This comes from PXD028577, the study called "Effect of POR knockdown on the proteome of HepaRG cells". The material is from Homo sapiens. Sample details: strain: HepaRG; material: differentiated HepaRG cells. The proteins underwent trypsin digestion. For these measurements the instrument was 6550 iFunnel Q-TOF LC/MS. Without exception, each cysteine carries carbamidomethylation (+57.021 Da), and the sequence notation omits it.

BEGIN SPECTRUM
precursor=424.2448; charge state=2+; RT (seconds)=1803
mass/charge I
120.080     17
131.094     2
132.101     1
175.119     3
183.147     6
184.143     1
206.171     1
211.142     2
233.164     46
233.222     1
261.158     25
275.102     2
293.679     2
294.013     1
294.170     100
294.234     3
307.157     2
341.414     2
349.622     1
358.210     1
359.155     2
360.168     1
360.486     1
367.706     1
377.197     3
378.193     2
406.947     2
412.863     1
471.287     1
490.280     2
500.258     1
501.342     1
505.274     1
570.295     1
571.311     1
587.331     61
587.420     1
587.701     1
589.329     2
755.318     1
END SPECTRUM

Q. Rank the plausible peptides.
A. LFPIAMR
Confidence: secure, 98%

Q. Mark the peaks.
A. y1 175.119; y3 377.197; y4 490.280; y5 587.331; y5++ 294.170; y6++ 367.706; b2 261.158; b3 358.210; y3-NH3 360.168; a2 233.164; int. PI-CO 183.147; int. PI 211.142; imm. F 120.080

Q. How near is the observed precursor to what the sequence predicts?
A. Calc. m/z 424.2466, error -4.2 ppm.

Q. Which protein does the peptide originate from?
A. Cytochrome P450 3A4 (CYP3A4, P08684), residues 366 to 372.

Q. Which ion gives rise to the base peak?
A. The ion at m/z 294.170 is y5++, corresponding to the last 5 residues (PIAMR), charge 2+.